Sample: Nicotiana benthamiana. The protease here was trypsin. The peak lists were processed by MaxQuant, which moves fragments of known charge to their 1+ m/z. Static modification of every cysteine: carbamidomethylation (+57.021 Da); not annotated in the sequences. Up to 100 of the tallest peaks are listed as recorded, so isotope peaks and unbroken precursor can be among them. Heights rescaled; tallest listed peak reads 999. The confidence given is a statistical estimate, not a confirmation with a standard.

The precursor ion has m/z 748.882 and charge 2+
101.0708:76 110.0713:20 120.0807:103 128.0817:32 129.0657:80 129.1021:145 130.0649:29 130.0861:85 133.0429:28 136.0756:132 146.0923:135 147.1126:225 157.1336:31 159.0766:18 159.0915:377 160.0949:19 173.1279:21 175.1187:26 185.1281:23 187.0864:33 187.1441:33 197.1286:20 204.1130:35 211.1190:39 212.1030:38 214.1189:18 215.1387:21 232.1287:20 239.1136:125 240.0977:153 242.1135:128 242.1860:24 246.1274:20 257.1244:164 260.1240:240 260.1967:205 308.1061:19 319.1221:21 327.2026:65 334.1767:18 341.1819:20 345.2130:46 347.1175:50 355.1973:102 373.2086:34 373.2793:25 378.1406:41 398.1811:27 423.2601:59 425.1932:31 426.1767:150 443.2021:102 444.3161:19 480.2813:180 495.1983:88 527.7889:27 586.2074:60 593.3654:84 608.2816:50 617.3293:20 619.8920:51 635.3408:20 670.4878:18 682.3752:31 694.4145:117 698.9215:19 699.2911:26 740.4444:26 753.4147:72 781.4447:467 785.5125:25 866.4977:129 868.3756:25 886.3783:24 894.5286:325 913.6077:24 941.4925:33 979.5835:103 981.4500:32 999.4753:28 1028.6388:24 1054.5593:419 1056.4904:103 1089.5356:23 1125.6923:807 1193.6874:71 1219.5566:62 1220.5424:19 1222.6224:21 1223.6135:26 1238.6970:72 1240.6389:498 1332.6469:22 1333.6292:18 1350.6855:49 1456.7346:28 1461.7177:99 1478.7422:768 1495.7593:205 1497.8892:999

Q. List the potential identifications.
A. QQWCLSTLGYLK 99%

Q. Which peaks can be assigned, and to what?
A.
y1	147.1126
y2	260.1967
y3	423.2601
y4	480.2813
y5	593.3654
y6	694.4145
y7	781.4447
y8	894.5286
y9	1054.5593
y9++	527.7889
y10	1240.6389
b2	257.1244
b3	443.2021
y1-H2O	129.1021
y1-NH3	130.0861
y2-H2O	242.1860
y10-H2O	1222.6224
y10-NH3	1223.6135
y11-H2O	1350.6855
b2-H2O	239.1136
b2-NH3	240.0977
b3-H2O	425.1932
b3-NH3	426.1767
b4-NH3	586.2074
b5-NH3	699.2911
b8-H2O	999.4753
b9-H2O	1056.4904
b10-H2O	1219.5566
b10-NH3	1220.5424
b11-H2O	1332.6469
b11-NH3	1333.6292
a1	101.0708
int. TL-CO	187.1441
int. TL-H2O	197.1286
int. TL	215.1387
int. WC-CO	319.1221
int. LGY	334.1767
int. WC	347.1175
imm C(cam)	133.0429
imm Y	136.0756
imm W	159.0915
imm W M+1	160.0949

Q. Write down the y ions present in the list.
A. y1, y2, y3, y4, y5, y6, y7, y8, y9 and y10.

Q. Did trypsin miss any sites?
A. None present.

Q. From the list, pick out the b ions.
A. b2 and b3.

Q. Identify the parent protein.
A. Nuclear cap-binding protein subunit 1 (LOC104220669, A0A1U7VU43, Nicotiana sylvestris), residues 809 to 820 (shared; other genes: 2).